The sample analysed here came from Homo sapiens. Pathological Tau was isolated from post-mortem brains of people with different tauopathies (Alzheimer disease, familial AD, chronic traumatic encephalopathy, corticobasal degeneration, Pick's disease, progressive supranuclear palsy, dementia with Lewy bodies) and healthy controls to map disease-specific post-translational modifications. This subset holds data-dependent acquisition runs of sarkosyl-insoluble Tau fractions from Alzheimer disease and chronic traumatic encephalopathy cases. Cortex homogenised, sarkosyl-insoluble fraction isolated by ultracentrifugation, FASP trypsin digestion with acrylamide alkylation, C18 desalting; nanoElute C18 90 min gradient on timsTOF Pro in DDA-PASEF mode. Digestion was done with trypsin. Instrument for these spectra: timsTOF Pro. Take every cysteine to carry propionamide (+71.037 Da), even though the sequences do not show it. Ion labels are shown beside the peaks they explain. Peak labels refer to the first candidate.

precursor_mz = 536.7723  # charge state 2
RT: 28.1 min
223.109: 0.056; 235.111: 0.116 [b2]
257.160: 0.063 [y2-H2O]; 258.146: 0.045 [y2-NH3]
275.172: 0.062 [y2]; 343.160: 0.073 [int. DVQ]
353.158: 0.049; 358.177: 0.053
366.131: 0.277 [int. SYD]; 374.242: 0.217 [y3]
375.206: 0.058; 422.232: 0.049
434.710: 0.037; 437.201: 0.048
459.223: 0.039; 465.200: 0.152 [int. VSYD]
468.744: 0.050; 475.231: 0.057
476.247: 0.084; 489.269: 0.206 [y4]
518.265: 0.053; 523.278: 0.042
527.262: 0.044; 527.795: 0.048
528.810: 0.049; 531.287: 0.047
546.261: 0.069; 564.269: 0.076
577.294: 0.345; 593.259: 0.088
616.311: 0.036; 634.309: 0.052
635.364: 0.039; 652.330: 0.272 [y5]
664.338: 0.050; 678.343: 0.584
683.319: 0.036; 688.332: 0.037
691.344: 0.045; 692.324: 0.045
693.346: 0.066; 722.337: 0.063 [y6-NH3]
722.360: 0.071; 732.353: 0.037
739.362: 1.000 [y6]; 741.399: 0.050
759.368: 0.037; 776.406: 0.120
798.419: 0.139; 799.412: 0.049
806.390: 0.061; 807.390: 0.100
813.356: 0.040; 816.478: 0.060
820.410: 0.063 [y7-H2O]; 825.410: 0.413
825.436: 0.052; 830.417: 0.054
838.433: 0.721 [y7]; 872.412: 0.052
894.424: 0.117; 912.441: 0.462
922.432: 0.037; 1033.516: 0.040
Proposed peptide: AYVSYDVQK, probability 99%
Mods: none
Mass error: +5.9 ppm
Share of listed intensity explained: 43%
Bonds covered: 6 of 8
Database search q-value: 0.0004
Source protein: Transmembrane protein 106B (TMEM106B, Q9NUM4)
Organism: Homo sapiens
Cleavage: one end was not made by the enzyme